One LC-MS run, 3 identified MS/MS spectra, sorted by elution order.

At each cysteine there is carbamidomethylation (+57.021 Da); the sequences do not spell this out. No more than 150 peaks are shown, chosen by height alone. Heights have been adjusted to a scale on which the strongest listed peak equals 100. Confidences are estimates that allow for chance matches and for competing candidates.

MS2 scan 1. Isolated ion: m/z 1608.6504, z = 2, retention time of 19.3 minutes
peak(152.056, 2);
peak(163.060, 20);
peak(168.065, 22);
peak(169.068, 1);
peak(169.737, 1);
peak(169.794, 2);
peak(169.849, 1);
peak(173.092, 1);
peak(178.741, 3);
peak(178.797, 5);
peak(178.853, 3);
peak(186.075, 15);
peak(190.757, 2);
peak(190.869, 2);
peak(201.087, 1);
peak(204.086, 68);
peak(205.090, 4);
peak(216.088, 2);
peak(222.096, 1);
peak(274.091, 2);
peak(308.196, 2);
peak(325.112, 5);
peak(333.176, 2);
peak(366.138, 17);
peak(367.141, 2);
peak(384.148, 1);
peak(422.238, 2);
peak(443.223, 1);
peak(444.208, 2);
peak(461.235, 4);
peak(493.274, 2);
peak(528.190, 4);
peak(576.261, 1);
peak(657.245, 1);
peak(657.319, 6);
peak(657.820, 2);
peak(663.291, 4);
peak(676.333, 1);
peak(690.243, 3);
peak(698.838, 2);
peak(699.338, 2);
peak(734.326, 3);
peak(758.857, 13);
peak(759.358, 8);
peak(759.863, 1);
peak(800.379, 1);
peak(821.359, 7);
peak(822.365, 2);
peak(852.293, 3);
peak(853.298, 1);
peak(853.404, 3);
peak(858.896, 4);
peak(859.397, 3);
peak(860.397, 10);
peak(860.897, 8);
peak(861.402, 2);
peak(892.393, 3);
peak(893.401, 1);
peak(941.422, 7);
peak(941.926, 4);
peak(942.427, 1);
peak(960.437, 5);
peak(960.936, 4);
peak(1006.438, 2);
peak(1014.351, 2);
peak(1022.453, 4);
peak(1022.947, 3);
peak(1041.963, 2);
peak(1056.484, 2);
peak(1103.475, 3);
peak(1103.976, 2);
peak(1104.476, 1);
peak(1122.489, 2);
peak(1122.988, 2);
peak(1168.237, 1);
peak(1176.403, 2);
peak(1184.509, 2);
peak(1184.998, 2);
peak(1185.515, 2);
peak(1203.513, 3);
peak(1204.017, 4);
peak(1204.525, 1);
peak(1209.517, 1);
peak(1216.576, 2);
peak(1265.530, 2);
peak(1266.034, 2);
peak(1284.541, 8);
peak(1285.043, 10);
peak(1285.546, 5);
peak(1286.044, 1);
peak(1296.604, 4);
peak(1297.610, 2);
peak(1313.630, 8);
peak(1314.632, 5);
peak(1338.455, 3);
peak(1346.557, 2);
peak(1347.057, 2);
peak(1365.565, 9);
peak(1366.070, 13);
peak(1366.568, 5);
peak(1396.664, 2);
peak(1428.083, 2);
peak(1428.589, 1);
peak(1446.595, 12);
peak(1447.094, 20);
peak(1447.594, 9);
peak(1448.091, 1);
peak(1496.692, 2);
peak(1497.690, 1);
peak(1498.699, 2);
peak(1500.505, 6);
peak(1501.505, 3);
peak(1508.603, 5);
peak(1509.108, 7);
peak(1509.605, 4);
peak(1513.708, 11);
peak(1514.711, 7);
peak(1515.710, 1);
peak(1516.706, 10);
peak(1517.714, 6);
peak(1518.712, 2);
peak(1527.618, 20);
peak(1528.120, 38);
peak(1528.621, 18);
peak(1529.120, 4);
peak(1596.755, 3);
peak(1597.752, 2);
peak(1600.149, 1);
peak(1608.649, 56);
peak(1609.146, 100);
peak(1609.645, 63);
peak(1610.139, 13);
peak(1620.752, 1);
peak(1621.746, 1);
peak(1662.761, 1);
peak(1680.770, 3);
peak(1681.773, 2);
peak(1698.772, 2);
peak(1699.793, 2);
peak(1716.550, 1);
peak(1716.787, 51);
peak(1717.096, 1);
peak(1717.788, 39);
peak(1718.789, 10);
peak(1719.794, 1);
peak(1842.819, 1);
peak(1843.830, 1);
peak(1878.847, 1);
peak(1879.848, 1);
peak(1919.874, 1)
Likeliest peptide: AEPPLN[+1702.5813]ASASDQGEK (highly likely)
Assigned peaks: 333.18 y3 +GEK, 461.24 y4 +Q, 576.26 y5 +D, 663.29 y6 +S, 734.33 y7 +A, 821.36 y8 +S, 892.39 y9 +A, 1006.44 y10 +N, 1216.58 y12 +PL, 1313.63 y13 +P, 657.32 y13(2+), 201.09 b2 +AE, 443.22 y4-18, 444.21 y4-17, 1296.60 y13-17, 676.33 b7-17, 173.09 a2, 168.07 oxonium HexNAc-2H2O, 186.08 oxonium HexNAc-H2O, 204.09 oxonium HexNAc, 366.14 oxonium HexHexNAc, 528.19 oxonium Hex2HexNAc, 858.90 Y1(2+), 960.44 Y2(2+), 1122.49 Y4(2+), 1203.51 Y5(2+), 1513.71 Y0, 1716.79 Y1, 1919.87 Y2, 1608.65 precursor(2+), 308.20 internal-PPL, 422.24 internal-PPLN, 493.27 internal-PPLNA, 169.07 oxonium HexNAc-2H2O iso1, 205.09 oxonium HexNAc iso1, 367.14 oxonium HexHexNAc iso1, 657.82 y13(2+) iso1, 822.37 y8 iso1, 859.40 Y1(2+) iso1, 893.40 y9 iso1, 960.94 Y2(2+) iso1, 1122.99 Y4(2+) iso1, 1204.02 Y5(2+) iso1, 1204.53 Y5(2+) iso2, 1297.61 y13-17 iso1, 1314.63 y13 iso1, 1514.71 Y0 iso1, 1515.71 Y0 iso2, 1609.15 precursor(2+) iso1, 1609.65 precursor(2+) iso2, 1610.14 precursor(2+) iso3, 1717.79 Y1 iso1, 1718.79 Y1 iso2, 1719.79 Y1 iso3

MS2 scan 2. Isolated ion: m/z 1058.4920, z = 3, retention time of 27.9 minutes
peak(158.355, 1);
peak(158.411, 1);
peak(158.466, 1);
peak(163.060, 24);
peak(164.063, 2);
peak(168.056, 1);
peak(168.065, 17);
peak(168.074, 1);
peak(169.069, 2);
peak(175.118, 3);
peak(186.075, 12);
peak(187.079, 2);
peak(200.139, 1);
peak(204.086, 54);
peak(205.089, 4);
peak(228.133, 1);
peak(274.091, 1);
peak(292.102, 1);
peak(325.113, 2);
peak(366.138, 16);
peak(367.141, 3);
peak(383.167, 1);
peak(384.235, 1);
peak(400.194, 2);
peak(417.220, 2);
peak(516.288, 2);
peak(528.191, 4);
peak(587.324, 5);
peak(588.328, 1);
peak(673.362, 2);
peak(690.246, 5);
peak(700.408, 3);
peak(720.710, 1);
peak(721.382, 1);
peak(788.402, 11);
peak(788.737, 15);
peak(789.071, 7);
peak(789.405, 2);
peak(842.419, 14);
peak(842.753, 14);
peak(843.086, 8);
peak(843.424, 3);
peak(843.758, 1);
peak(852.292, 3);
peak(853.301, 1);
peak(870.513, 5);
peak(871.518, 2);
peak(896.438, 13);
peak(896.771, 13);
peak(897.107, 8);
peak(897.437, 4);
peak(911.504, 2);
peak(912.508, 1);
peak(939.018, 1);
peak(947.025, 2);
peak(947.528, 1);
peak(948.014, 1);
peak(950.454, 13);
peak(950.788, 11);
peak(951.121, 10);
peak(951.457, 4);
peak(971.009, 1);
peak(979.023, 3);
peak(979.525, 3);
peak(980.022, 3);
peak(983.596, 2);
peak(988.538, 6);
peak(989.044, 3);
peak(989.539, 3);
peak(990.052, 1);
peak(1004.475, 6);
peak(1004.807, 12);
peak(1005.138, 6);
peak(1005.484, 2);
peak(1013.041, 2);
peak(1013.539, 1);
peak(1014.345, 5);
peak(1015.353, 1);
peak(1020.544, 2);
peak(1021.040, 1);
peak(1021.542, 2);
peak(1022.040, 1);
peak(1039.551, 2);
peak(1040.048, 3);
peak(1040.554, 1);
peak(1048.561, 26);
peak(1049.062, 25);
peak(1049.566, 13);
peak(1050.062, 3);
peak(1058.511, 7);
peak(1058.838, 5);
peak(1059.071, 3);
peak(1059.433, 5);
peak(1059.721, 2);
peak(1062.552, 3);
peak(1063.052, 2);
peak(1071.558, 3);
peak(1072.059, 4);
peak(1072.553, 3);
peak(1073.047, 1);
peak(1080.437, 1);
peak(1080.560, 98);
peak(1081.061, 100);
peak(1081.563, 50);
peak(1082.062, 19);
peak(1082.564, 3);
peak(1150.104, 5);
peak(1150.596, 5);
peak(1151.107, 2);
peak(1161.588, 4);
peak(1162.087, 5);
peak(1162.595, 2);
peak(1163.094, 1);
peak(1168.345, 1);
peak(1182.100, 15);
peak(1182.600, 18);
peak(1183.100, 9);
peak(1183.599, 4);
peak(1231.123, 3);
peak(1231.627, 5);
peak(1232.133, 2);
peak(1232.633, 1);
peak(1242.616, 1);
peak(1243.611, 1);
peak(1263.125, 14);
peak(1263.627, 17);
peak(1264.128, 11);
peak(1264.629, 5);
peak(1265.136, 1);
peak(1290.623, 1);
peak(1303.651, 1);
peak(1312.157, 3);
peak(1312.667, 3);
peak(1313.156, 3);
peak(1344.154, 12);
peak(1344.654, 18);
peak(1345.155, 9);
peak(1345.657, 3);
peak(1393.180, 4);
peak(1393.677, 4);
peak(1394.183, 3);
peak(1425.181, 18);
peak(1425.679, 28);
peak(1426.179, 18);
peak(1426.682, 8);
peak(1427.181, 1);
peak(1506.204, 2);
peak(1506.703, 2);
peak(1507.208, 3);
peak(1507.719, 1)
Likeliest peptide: NLRN[+1216.4229]M[+15.9949]SNQLGLLAVNQR (highly likely)
Assigned peaks: 175.12 y1 +R, 417.22 y3 +NQ, 516.29 y4 +V, 587.32 y5 +A, 700.41 y6 +L, 870.51 y8 +GL, 983.60 y9 +L, 228.13 b2 +NL, 400.19 y3-17, 200.14 a2, 168.07 oxonium HexNAc-2H2O, 186.08 oxonium HexNAc-H2O, 204.09 oxonium HexNAc, 366.14 oxonium HexHexNAc, 528.19 oxonium Hex2HexNAc, 720.71 Y1(3+), 788.40 Y2(3+), 842.42 Y3(3+), 896.44 Y4(3+), 950.45 Y5(3+), 979.02 Y0(2+), 1080.56 Y1(2+), 1182.10 Y2(2+), 1263.13 Y3(2+), 1344.15 Y4(2+), 1425.18 Y5(2+), 384.24 internal-LRN, 169.07 oxonium HexNAc-2H2O iso1, 187.08 oxonium HexNAc-H2O iso1, 205.09 oxonium HexNAc iso1, 367.14 oxonium HexHexNAc iso1, 588.33 y5 iso1, 788.74 Y2(3+) iso1, 789.07 Y2(3+) iso2, 789.41 Y2(3+) iso3, 842.75 Y3(3+) iso1, 843.09 Y3(3+) iso2, 843.42 Y3(3+) iso3, 871.52 y8 iso1, 896.77 Y4(3+) iso1, 897.11 Y4(3+) iso2, 897.44 Y4(3+) iso3, 950.79 Y5(3+) iso1, 951.12 Y5(3+) iso2, 951.46 Y5(3+) iso3, 979.53 Y0(2+) iso1, 980.02 Y0(2+) iso2, 1081.06 Y1(2+) iso1, 1081.56 Y1(2+) iso2, 1082.06 Y1(2+) iso3, 1182.60 Y2(2+) iso1, 1183.10 Y2(2+) iso2, 1183.60 Y2(2+) iso3, 1263.63 Y3(2+) iso1, 1264.13 Y3(2+) iso2, 1264.63 Y3(2+) iso3, 1344.65 Y4(2+) iso1, 1345.16 Y4(2+) iso2, 1345.66 Y4(2+) iso3, 1425.68 Y5(2+) iso1, 1426.18 Y5(2+) iso2, 1426.68 Y5(2+) iso3

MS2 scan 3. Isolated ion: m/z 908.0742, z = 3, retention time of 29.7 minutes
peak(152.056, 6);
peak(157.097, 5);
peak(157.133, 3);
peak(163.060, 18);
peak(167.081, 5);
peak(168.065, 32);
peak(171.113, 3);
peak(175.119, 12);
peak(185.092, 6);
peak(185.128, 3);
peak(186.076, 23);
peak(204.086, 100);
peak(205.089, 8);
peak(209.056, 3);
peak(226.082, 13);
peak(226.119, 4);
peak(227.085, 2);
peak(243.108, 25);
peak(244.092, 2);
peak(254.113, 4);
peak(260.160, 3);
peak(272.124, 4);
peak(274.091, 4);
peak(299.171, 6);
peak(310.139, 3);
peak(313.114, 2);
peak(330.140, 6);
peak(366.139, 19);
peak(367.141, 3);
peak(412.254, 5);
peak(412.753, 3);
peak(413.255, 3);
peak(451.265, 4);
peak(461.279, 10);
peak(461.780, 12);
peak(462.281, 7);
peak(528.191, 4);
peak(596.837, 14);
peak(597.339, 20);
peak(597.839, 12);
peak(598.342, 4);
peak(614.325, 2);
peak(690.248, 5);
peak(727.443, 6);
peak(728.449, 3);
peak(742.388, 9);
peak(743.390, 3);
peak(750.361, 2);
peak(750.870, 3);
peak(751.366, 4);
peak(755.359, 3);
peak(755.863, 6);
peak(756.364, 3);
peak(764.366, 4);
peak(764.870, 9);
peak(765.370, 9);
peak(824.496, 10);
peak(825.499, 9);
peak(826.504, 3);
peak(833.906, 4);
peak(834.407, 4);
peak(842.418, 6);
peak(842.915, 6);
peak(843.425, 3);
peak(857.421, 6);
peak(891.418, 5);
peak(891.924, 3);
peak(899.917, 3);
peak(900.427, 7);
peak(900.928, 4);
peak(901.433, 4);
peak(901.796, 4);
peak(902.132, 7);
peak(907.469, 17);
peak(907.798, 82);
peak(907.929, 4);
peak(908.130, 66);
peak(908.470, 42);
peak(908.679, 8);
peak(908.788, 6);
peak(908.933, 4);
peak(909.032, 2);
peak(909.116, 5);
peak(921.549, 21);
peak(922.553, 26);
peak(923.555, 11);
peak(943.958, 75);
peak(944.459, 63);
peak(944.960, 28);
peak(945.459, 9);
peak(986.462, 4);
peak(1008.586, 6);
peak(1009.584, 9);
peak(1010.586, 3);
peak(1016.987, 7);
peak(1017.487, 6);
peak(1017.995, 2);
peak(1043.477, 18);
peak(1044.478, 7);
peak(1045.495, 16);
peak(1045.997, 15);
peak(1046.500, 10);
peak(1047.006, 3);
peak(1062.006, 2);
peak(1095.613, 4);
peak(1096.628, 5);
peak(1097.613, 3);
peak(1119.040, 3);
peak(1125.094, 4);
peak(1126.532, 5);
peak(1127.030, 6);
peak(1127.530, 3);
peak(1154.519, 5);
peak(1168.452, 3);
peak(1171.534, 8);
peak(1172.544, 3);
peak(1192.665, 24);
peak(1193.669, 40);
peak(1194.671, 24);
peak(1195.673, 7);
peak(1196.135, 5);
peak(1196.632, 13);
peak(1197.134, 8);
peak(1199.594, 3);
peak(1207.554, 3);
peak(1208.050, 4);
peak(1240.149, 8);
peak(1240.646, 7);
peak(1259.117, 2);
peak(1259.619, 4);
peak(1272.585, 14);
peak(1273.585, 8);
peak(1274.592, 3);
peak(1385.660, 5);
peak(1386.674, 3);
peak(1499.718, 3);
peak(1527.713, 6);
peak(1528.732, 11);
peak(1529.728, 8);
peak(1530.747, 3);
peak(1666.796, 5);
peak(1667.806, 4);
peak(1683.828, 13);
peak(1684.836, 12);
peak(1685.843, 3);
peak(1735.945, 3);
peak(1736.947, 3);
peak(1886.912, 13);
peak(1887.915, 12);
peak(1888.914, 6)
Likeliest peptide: LAN[+1038.3751]LTQGEDQYYLR (highly likely)
Assigned peaks: 175.12 y1 +R, 451.27 y3 +YL, 614.33 y4 +Y, 742.39 y5 +Q, 857.42 y6 +D, 986.46 y7 +E, 1043.48 y8 +G, 1171.53 y9 +Q, 1272.59 y10 +T, 1385.66 y11 +L, 1499.72 y12 +N, 750.36 y12(2+), 185.13 b2 +LA, 299.17 b3 +N, 412.25 b4 +L, 1154.52 y9-17, 157.13 a2, 168.07 oxonium HexNAc-2H2O, 186.08 oxonium HexNAc-H2O, 204.09 oxonium HexNAc, 366.14 oxonium HexHexNAc, 528.19 oxonium Hex2HexNAc, 842.42 Y0(2+), 943.96 Y1(2+), 1016.99 Y1+Fuc(2+), 1045.50 Y2(2+), 1126.53 Y3(2+), 1207.55 Y4(2+), 1683.83 Y0, 1886.91 Y1, 244.09 internal-DQ, 205.09 oxonium HexNAc iso1, 367.14 oxonium HexHexNAc iso1, 413.26 b4 iso1, 743.39 y5 iso1, 842.92 Y0(2+) iso1, 944.46 Y1(2+) iso1, 944.96 Y1(2+) iso2, 945.46 Y1(2+) iso3, 1017.49 Y1+Fuc(2+) iso1, 1018.00 Y1+Fuc(2+) iso2, 1044.48 y8 iso1, 1046.00 Y2(2+) iso1, 1046.50 Y2(2+) iso2, 1047.01 Y2(2+) iso3, 1127.03 Y3(2+) iso1, 1127.53 Y3(2+) iso2, 1172.54 y9 iso1, 1208.05 Y4(2+) iso1, 1273.59 y10 iso1, 1274.59 y10 iso2, 1386.67 y11 iso1, 1684.84 Y0 iso1, 1685.84 Y0 iso2, 1887.92 Y1 iso1, 1888.91 Y1 iso2

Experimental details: Tissue samples come in paired C and N pieces from nine donors (G2–G10), possibly cancer and adjacent normal tissue. Plasma and RB samples were processed in triplicate with additional pretreatment variants (SMSC, RPR). Peptides were generated by digestion with trypsin. Fragmentation by HCD.